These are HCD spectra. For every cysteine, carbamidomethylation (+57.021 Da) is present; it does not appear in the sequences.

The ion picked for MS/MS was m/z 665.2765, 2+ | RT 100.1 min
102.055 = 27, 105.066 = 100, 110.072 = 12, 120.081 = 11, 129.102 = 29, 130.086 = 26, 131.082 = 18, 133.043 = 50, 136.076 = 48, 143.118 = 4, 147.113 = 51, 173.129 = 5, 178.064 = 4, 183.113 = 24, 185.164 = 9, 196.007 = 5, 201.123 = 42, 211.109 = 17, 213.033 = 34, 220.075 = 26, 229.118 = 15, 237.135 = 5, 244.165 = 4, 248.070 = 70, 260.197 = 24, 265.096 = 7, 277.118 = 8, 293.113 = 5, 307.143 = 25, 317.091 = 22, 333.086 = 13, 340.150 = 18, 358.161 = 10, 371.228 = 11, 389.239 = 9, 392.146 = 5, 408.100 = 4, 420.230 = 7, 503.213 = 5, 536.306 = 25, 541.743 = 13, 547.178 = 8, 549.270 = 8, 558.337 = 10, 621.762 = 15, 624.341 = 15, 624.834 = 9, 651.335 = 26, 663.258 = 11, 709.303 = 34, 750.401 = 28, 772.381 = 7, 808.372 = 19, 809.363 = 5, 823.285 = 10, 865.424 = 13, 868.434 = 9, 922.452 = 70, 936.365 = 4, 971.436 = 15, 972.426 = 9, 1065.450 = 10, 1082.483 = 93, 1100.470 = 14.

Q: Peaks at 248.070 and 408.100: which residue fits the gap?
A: Measured gap 160.030 versus residue mass 160.031: a match to cysteine (C) with carbamidomethylation.

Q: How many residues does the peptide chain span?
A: It contains 11 residues.

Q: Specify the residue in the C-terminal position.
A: K (lysine).

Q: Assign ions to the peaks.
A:
147.11	y1
260.20	y2
389.24	y3
536.31	y4
651.34	y5
750.40	y6
865.42	y7
922.45	y8
1082.48	y9
541.74	y9++
621.76	y10++
248.07	b2
408.10	b3
129.10	y1-H2O
130.09	y1-NH3
371.23	y3-H2O
1065.45	y9-NH3
220.08	a2
277.12	internal FE
333.09	internal CGD
392.15	internal DFE
102.06	imm(E)
120.08	imm(F)
133.04	imm(C(cam))

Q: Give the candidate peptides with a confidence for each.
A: SCCGDVDFEIK
Assignment confidence: confident, 99%
Likely interfering peptide: EVEYVCELCK (2+), giving b2 229.12, y2 307.14, b3 358.16, y3 420.23, y4 549.27, y5 709.30, y6 808.37, y7 971.44, y8 1100.47